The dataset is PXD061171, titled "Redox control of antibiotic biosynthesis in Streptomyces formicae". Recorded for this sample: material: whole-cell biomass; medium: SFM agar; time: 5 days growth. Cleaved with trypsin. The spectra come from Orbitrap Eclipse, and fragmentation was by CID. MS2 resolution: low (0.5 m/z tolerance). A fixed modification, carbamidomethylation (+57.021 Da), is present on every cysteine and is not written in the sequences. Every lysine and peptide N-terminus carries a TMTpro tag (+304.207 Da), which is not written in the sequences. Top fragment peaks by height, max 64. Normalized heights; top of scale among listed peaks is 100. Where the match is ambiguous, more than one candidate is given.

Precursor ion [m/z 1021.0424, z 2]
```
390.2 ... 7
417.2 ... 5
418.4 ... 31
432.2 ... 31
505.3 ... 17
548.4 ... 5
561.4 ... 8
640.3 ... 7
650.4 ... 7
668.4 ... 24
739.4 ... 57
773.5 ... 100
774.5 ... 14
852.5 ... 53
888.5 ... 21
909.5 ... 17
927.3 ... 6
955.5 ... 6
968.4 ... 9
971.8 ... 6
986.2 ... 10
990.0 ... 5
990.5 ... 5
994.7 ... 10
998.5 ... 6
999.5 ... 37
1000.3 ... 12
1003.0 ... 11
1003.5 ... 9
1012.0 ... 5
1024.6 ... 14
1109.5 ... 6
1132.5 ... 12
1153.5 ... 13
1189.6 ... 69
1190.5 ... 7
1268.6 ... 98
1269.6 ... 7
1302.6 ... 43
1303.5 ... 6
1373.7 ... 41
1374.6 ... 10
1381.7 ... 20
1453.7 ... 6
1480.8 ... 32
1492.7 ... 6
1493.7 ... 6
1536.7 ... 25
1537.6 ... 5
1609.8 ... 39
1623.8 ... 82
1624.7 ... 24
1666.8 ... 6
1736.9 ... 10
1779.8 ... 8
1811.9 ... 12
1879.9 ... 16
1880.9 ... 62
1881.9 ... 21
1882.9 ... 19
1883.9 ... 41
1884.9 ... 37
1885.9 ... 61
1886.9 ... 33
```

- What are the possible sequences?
  LSYALGDEDLVEGISR (99%)

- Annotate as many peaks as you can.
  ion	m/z
a1+	390.2
b1+	418.4
y4+	432.2
b2+	505.3
y5+	561.4
a3+	640.3
b3-H2O+	650.4
b3+	668.4
b4+	739.4
y7+	773.5
y7+ isotope	774.5
b5+	852.5
y8+	888.5
b6+	909.5
p-H2O++	1012.0
b7+	1024.6
y10+	1132.5
b8+	1153.5
y11+	1189.6
y11+ isotope	1190.5
b9+	1268.6
b9+ isotope	1269.6
y12+	1302.6
y12+ isotope	1303.5
y13+	1373.7
y13+ isotope	1374.6
b10+	1381.7
b11+	1480.8
y14+	1536.7
y14+ isotope	1537.6
b12+	1609.8
y15+	1623.8
y15+ isotope	1624.7
b13+	1666.8
b14+	1779.8

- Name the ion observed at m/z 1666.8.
  The peak at m/z 1666.8 is assigned to b13+, which represents the first 13 residues (LSYALGDEDLVEG), charge 1+.

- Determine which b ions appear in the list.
  b1, b2, b3, b4, b5, b6, b7, b8, b9, b10, b11, b12, b13 and b14.